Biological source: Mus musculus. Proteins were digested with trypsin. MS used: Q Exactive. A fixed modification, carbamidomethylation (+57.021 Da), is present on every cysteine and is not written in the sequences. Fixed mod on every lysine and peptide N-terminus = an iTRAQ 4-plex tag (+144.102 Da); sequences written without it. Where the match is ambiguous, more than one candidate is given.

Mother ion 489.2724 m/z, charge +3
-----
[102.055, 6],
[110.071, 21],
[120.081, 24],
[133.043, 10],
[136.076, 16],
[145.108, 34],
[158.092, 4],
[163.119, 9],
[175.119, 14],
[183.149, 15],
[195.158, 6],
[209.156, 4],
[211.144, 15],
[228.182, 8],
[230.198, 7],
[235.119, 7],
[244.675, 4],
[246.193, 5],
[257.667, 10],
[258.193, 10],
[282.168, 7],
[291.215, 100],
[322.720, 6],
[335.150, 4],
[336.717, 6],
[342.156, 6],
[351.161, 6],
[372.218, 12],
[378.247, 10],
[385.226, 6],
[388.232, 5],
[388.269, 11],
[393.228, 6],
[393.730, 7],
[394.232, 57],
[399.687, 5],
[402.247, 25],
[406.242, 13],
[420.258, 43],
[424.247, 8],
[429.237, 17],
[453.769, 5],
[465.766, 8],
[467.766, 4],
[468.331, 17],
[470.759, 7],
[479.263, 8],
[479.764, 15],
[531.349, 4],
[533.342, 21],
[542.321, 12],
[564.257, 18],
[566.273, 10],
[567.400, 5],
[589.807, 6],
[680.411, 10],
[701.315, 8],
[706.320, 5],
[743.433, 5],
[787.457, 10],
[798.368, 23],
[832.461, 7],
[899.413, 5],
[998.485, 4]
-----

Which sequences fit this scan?
LPLVTPHTQCR
Match probability: 0.99

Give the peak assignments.
175.119 is y1; 335.150 is y2; 564.257 is y4; 701.315 is y5; 351.161 is y5²⁺; 798.368 is y6; 399.687 is y6²⁺; 899.413 is y7; 998.485 is y8; 258.193 is b1; 468.331 is b3; 567.400 is b4; 158.092 is y1-NH3; 342.156 is y5-H2O²⁺; 230.198 is a1; 110.071 is imm. H; 133.043 is imm. C(cam); 145.108 is cleaved tag

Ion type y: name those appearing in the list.
y1, y2, y4, y5, y6, y7 and y8.

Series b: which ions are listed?
b1, b3 and b4.

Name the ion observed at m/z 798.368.
You are looking at y6 at m/z 798.368, which corresponds to the last 6 residues (PHTQCR), charge 1+.